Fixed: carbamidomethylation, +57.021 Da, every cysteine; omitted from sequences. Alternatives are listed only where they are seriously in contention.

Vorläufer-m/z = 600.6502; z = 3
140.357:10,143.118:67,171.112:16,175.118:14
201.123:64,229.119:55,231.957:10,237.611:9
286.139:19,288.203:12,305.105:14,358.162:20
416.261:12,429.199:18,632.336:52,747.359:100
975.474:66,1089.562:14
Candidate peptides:
1. GIDLEALLDLDSEQLR: 99%
Mods: none
Precursor error: -1.4 ppm
Explained intensity: 90%
Species: Verticillium dahliae
Order taken from the database: G1-I2, L4-L8, D9-L10, S12-E13
Explained peaks:
140.357:10 "unknown",143.118:67 "a2",171.112:16 "b2",175.118:14 "y1"
201.123:64 "internal ID-CO",229.119:55 "internal ID",231.957:10 "unknown",237.611:9 "unknown"
286.139:19 "b3",288.203:12 "y2",305.105:14 "unknown",358.162:20 "internal DLE"
416.261:12 "y3",429.199:18 "internal DLEA",632.336:52 "y5",747.359:100 "y6"
975.474:66 "y8",1089.562:14 "unknown"

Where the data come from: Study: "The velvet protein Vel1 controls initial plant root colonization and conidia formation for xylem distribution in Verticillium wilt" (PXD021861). Organism(s): Verticillium dahliae JR2. Experimental condition: strain: JR2; material: mycelium; medium: potato dextrose medium; time: 72 h growth; extract: GFP-Trap affinity pull-down. Digest: trypsin. Tandem mass spectra were obtained on Q Exactive HF. Multiply charged fragments may be listed at their singly charged m/z, since the data were charge-deconvoluted.